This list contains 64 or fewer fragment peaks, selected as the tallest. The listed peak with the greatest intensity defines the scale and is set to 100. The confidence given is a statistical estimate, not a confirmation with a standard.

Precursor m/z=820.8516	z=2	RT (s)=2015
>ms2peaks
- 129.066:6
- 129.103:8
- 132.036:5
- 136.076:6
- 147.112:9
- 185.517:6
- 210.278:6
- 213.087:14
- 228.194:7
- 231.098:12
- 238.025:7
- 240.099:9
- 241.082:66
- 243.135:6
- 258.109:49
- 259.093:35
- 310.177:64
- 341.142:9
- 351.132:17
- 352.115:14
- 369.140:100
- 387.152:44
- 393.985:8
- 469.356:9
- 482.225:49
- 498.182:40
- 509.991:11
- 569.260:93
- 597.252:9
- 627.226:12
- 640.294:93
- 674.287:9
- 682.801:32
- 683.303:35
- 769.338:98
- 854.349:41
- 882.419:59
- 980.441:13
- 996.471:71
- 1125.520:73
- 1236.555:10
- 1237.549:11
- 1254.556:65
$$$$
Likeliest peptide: EEQEENLEASGDYK
Match probability: 99%
Theoretical neutral mass: 1639.6849 Da
Precursor error: +2.3 ppm
Intensity explained: 89%
Measured neutral mass: 1639.689 Da
Ions assigned: 129.103 [y1-H2O], 136.076 [immonium Y], 147.112 [y1], 231.098 [a2], 240.099 [int EQ-H2O], 241.082 [b2-H2O], 243.135 [int LE], 258.109 [int EQ], 259.093 [b2], 310.177 [y2], 369.140 [b3-H2O], 387.152 [b3], 482.225 [y4], 498.182 [b4-H2O], 569.260 [y5], 627.226 [b5-H2O], 640.294 [y6], 682.801 [y12-H2O++], 683.303 [y12-NH3++], 769.338 [y7], 854.349 [b7-H2O], 882.419 [y8], 996.471 [y9], 1125.520 [y10], 1236.555 [y11-H2O], 1237.549 [y11-H2O isotope], 1254.556 [y11]

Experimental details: Sample species: Homo sapiens. Which fragmentation method? HCD.